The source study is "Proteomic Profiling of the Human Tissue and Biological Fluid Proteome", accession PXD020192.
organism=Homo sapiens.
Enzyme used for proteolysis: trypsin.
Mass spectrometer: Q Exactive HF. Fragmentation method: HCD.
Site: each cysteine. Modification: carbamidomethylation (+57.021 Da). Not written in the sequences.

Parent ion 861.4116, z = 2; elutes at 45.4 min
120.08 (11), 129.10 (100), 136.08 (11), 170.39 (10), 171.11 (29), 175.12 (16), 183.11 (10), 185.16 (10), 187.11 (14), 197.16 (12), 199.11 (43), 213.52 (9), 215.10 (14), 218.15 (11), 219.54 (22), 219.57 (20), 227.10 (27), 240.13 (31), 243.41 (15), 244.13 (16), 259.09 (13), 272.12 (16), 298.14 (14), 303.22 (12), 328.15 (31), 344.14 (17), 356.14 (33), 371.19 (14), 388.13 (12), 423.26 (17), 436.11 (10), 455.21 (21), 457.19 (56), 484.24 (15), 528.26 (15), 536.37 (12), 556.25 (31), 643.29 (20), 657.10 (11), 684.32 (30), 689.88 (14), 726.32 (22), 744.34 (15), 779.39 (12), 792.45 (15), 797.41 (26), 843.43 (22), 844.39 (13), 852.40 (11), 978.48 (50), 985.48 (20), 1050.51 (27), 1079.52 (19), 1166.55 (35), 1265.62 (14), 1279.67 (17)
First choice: TPEEVSTPAEEEKLY
Assignment confidence: 99%
Modifications: none
Elemental formula: C75H116N16O30
Theoretical neutral mass: 1720.8043 Da
Precursor mass error: +2.5 ppm
Precursor neutral mass: 1720.809 Da
Peak annotations: 136.08 [Imm-Y]; 171.11 [a2]; 199.11 [b2]; 298.14 [PAE internal]; 328.15 [b3]; 356.14 [PEE internal]; 423.26 [y3]; 455.21 [PEEV internal]; 457.19 [b4]; 643.29 [b6]; 684.32 [PAEEEK internal]; 726.32 [b7-H2O]; 744.34 [b7]; 852.40 [precursor-H2O(2+)]; 978.48 [y8]; 1079.52 [y9]; 1166.55 [y10]; 1265.62 [y11]